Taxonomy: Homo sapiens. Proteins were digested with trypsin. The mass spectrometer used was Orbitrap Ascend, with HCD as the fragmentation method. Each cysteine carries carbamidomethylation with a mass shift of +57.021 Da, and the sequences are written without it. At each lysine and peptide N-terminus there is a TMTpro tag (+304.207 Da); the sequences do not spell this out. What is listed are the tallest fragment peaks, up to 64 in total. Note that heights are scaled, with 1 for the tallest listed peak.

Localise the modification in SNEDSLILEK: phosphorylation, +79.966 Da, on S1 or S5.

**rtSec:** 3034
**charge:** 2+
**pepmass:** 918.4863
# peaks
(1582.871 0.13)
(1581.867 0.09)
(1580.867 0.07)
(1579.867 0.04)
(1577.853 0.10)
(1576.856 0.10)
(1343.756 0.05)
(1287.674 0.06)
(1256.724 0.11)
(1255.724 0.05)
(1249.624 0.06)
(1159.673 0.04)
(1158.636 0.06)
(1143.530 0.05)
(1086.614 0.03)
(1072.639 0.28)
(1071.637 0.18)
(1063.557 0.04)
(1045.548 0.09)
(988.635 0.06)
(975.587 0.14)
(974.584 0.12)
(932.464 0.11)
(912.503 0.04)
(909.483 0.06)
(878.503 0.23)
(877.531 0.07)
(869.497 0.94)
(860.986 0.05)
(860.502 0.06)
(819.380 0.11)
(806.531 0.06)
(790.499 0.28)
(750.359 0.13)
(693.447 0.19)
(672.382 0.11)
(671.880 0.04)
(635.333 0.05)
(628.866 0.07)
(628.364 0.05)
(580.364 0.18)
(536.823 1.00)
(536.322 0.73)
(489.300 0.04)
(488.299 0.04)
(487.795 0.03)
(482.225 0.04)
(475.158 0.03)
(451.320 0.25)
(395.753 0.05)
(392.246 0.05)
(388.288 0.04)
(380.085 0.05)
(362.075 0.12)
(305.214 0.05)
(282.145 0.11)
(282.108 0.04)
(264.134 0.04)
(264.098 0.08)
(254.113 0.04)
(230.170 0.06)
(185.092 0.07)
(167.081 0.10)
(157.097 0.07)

S5 is the modified position, so the peptide reads SNEDS[Phospho]LILEK. The modification must be on S5, not on S1, to fit b1 at 392.246, b3 at 635.333 and b4 at 750.359.

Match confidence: very strong
Marked peaks: 305.21 is whole tag | 392.25 is b1 | 451.32 is y1 | 580.36 is y2 | 635.33 is b3 | 693.45 is y3 | 750.36 is b4 | 806.53 is y4 | 819.38 is b5-H3PO4 | 869.50 is precursor-H3PO4++ | 909.48 is precursor-H2O++ | 932.46 is b6-H3PO4 | 988.64 is y6-H3PO4 | 1045.55 is b7-H3PO4 | 1086.61 is y6 | 1143.53 is b7 | 1158.64 is b8-H3PO4 | 1287.67 is b9-H3PO4